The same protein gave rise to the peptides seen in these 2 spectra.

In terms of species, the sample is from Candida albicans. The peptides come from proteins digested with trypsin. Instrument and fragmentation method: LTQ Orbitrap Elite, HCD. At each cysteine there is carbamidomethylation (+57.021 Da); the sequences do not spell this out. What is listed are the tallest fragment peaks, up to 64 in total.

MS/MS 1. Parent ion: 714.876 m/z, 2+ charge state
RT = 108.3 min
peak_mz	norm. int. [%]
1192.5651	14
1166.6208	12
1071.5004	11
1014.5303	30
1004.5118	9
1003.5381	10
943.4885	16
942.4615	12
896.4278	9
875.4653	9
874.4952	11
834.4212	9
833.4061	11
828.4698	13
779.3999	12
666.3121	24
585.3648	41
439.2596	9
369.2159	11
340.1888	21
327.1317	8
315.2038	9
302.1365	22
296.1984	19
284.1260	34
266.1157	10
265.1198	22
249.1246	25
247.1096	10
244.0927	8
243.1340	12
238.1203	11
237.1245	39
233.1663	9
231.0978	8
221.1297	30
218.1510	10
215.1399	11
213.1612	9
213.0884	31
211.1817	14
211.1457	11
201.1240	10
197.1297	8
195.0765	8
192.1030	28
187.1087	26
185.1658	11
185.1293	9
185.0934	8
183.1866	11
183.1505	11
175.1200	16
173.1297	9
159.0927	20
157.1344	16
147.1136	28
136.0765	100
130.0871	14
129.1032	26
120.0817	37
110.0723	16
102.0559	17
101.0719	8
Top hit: ETAIAN[Deamidated]GWPLEVK
P(correct): 99%
Annotated peaks: 102.0559 = a1+; 129.1032 = y1-H2O+; 130.0871 = y1-NH3+; 147.1136 = y1+; 159.0927 = immonium W; 213.0884 = b2-H2O+; 231.0978 = b2+; 244.0927 = int(AN[Deamidated]G); 284.1260 = b3-H2O+; 302.1365 = b3+; 340.1888 = int(PLE); 439.2596 = int(PLEV); 585.3648 = y5+; 828.4698 = y7+; 943.4885 = y8+; 1014.5303 = y9+

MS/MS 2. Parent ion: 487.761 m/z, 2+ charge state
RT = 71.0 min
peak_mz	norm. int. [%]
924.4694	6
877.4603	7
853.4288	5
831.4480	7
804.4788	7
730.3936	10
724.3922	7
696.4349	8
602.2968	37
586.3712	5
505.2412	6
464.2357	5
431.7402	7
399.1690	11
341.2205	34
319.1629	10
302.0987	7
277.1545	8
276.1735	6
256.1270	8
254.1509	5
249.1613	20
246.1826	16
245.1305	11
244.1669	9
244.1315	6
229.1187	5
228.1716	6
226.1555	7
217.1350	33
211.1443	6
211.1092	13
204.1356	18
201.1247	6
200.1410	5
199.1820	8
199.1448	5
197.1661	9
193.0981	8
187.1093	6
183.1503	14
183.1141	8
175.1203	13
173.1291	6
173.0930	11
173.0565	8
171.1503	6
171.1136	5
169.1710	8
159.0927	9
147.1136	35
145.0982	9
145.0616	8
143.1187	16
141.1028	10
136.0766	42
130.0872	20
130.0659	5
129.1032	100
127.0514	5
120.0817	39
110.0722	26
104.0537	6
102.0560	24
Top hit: PFKPWDGK
P(correct): 99%
Annotated peaks: 120.0817 = immonium F; 129.1032 = y1-H2O+; 130.0872 = y1-NH3+; 147.1136 = y1+; 159.0927 = immonium W; 187.1093 = y2-NH3+; 204.1356 = y2+; 217.1350 = a2+; 245.1305 = b2+; 319.1629 = y3+; 399.1690 = int(PWD); 505.2412 = y4+; 602.2968 = y5+; 730.3936 = y6+; 877.4603 = y7+

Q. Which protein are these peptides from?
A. Aconitate hydratase, mitochondrial (ACO1, P82611).

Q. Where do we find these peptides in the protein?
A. ETAIANGWPLEVK (364-376), PFKPWDGK (568-575).

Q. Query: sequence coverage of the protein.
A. 21 of the 777 residues, or 3%.